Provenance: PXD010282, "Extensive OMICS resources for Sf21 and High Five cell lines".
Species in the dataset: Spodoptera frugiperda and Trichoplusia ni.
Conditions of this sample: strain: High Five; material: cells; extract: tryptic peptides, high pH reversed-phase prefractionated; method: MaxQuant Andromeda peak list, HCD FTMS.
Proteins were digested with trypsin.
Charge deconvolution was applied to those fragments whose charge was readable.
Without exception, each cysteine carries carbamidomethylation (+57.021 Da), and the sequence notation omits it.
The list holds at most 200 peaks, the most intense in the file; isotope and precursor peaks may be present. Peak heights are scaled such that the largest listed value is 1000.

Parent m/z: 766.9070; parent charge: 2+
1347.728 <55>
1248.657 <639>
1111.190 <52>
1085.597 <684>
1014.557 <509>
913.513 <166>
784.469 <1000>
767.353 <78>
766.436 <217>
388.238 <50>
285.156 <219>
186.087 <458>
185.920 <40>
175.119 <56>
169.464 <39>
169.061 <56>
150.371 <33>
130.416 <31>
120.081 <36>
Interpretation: GQVYATEPTLQIGR
Assignment confidence: confident
Close rivals: none in contention
Matched intensity: 87% | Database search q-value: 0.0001
Identified fragments: y1 (175.119); y7 (784.469); y8 (913.513); y9 (1014.557); y10 (1085.597); y11 (1248.657); y12 (1347.728); b2 (186.087); b3 (285.156); b2-NH3 (169.061)